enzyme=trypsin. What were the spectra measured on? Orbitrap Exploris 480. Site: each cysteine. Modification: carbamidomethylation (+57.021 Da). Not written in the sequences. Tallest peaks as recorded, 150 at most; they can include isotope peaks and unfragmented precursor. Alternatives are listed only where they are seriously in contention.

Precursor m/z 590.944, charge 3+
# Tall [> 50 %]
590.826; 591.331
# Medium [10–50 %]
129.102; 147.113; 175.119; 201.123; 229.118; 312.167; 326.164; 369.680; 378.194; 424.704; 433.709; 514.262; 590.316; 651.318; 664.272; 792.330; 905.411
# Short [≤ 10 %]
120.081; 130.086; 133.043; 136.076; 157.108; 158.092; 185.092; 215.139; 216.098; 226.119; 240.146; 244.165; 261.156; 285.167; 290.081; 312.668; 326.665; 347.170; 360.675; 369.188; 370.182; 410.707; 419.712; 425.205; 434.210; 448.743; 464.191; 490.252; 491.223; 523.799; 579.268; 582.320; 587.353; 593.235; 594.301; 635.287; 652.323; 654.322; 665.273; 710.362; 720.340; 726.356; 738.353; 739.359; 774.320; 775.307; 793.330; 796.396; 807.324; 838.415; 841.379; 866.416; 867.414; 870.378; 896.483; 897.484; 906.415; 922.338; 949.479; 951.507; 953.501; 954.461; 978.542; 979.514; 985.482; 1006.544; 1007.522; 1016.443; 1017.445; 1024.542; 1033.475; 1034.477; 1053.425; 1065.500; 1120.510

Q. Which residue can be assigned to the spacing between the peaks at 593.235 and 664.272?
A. Between the peaks lies a gap of 71.037, matching alanine (A), for which the residue mass is 71.037.

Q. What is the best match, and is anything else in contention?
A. LREDHSQLQAECER (prob. 0.99)

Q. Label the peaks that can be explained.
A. 133.043 [imm(C(cam))] | 157.108 [y1-H2O] | 158.092 [y1-NH3] | 175.119 [y1] | 216.098 [SQ internal] | 290.081 [EC internal] | 326.164 [b5++] | 326.665 [b5++ 13C] | 360.675 [b6-H2O++] | 369.680 [b6++] | 370.182 [b6++ 13C] | 424.704 [b7-H2O++] | 425.205 [b7-H2O++ 13C] | 433.709 [b7++] | 434.210 [b7++ 13C] | 464.191 [y3] | 490.252 [b8++] | 514.262 [b4] | 593.235 [y4] | 651.318 [b5] | 652.323 [b5 13C] | 654.322 [b11++] | 664.272 [y5] | 665.273 [y5 13C] | 710.362 [a6] | 720.340 [b6-H2O] | 738.353 [b6] | 739.359 [b6 13C] | 774.320 [y6-H2O] | 775.307 [y6-NH3] | 792.330 [y6] | 793.330 [y6 13C] | 838.415 [a7] | 866.416 [b7] | 867.414 [b7 13C] | 905.411 [y7] | 906.415 [y7 13C] | 1016.443 [y8-NH3] | 1017.445 [y8-NH3 13C] | 1033.475 [y8] | 1034.477 [y8 13C] | 1120.510 [y9]

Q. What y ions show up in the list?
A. y1, y3, y4, y5, y6, y7, y8 and y9.

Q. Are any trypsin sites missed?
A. 1; cleavage was missed after R2.

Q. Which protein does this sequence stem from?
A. Mitotic spindle assembly checkpoint protein MAD1 (MAD1L1, Q9Y6D9, Homo sapiens), residues 557 to 570.

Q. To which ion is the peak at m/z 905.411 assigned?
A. Assignment for m/z 905.411: y7, i.e. the last 7 residues (LQAECER), charge 1+.